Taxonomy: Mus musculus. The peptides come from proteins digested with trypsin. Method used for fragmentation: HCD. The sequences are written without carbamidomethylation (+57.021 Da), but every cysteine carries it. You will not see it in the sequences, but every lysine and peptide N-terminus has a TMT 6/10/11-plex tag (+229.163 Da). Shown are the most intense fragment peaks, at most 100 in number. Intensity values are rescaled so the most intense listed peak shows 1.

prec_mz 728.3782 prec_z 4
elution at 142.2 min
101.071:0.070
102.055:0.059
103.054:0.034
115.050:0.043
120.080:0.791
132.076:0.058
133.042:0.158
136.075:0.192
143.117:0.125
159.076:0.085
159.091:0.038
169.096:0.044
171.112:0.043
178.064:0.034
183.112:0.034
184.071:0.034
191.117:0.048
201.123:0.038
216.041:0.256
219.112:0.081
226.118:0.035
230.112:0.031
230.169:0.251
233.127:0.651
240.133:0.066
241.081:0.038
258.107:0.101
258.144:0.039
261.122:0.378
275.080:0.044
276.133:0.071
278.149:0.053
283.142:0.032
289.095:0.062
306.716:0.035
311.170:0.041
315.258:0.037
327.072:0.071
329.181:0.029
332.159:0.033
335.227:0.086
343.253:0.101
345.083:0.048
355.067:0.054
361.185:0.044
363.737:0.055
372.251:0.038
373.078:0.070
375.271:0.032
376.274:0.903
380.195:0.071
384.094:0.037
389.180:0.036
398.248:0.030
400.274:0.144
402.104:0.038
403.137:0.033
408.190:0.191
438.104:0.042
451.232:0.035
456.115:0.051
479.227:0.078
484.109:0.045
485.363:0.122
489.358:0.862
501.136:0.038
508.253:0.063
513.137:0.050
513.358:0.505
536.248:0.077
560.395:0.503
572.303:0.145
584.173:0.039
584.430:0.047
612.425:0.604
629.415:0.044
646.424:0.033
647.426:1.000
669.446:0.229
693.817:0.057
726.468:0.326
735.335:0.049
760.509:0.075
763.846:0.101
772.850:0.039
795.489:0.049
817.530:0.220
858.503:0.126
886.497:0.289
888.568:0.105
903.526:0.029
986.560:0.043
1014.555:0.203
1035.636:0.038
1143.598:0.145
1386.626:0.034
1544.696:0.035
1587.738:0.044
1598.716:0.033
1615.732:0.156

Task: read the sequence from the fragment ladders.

The neutral mass of the precursor (m/z 728.3782, 4+) is 2909.484 Da.

The y ladder begins at 19.018 (water plus a proton) and is read from the C-terminus:
y1 376.274: +357.256 = K(+229.16)
y2 489.358: +113.084 = L/I
y3 560.395: +71.037 = A
y4 647.426: +87.031 = S
y5 760.509: +113.083 = L/I
y6 817.530: +57.021 = G
y7 888.568: +71.038 = A
y8 1035.636: +147.068 = F
Gap from the last y ion to MH+: 1874.85 = residues left unassigned

Series: b; read from: N-terminus; start: a proton (1.007):
b1 343.253: +342.246 = L/I with the terminal +229.16
b2 400.274: +57.021 = G
b3 513.358: +113.084 = L/I
b4 612.425: +99.067 = V
b5 669.446: +57.021 = G
b6 726.468: +57.022 = G
b7 886.497: +160.029 = C(+57.02)
b8 1014.555: +128.058 = Q
b9 1143.598: +129.043 = E
b10 1386.626: +243.028 = Y(+79.97)
b12 1544.696: +158.070 = a gap consistent with A + S, or G + T
b13 1615.732: +71.036 = A

From b 1615.732, y 1035.636 and the neutral mass: 260.13 = a gap consistent with L/I + M(+15.99), or P + Y

The steps fix LGLVGGCQEY[Phospho]{158.070}A{260.13}FAGLSALK, where a mass stands for residues that they leave open. L stands for leucine or isoleucine, which have the same mass.

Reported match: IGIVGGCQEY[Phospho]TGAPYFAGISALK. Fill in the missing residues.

158.070: TG, 158.069 by calculation
260.13: PY, 260.116 by calculation
Total: 2909.480 Da calculated, 2909.484 Da from the precursor.

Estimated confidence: 0.99
Labelled peaks: {"101.071": "imm. Q", "102.055": "imm. E", "115.050": "internal GG", "120.080": "imm. F", "133.042": "imm. C(cam)", "136.075": "imm. Y", "143.117": "internal GI-CO", "159.076": "internal TG", "169.096": "internal AP", "171.112": "internal GI", "183.112": "internal IS-H2O", "191.117": "internal FA-CO", "201.123": "internal IS", "216.041": "imm. Y(ph)", "219.112": "internal FA", "226.118": "internal GAP", "230.112": "internal TGA", "230.169": "tag ion", "233.127": "internal PY-CO", "240.133": "internal GIS-H2O", "258.107": "internal QE", "258.144": "internal GIS", "261.122": "internal PY", "275.080": "internal GGC", "276.133": "internal FAG", "289.095": "internal CQ", "315.258": "a1", "327.072": "internal Y[Phospho]T-H2O", "329.181": "internal AGIS", "332.159": "internal APY", "343.253": "b1", "345.083": "internal Y[Phospho]T", "355.067": "internal EY[Phospho]-H2O", "373.078": "internal EY[Phospho]", "376.274": "y1", "384.094": "internal Y[Phospho]TG-H2O", "389.180": "internal GAPY", "400.274": "b2", "402.104": "internal Y[Phospho]TG", "403.137": "internal GGCQ", "408.190": "internal PYF", "479.227": "internal APYF", "485.363": "a3", "489.358": "y2", "501.136": "internal QEY[Phospho]", "513.358": "b3", "536.248": "internal PYFAG", "560.395": "y3", "584.430": "a4", "612.425": "b4", "629.415": "y4-H2O", "647.426": "y4", "669.446": "b5", "726.468": "b6", "760.509": "y5", "817.530": "y6", "858.503": "a7", "886.497": "b7", "888.568": "y7", "986.560": "a8", "1014.555": "b8", "1035.636": "y8", "1143.598": "b9", "1386.626": "b10", "1544.696": "b12", "1587.738": "a13", "1598.716": "b13-NH3", "1615.732": "b13"}